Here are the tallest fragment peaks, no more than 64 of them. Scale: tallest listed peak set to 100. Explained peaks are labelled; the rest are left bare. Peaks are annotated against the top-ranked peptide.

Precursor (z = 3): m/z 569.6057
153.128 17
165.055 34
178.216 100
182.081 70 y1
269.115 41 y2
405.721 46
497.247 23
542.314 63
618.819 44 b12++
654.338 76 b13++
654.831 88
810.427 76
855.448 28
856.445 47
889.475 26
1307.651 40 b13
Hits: {"ATAHPFRPTAADAMSY": 0.90}
Modifications: none; Theoretical neutral mass: 1705.7882 Da; Matched intensity: 33%; Backbone bonds with an ion: 4 of 15; Source protein: Uncharacterized protein (I4F81_012801, A0ACC3CK76); Neutral mass: 1705.795 Da; Termini: one end was not made by the enzyme; Residues the ladder does not order: A1-D12

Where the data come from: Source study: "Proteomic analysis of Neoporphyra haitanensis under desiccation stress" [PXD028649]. Source species: Pyropia haitanensis. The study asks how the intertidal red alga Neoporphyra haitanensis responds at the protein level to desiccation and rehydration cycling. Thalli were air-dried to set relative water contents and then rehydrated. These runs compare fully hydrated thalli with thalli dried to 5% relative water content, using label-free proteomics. Experimental condition: material: thalli; treatment: hydrated (control). Protein digestion was performed with trypsin. Fragmentation was carried out by HCD, with Orbitrap Fusion Lumos as the instrument.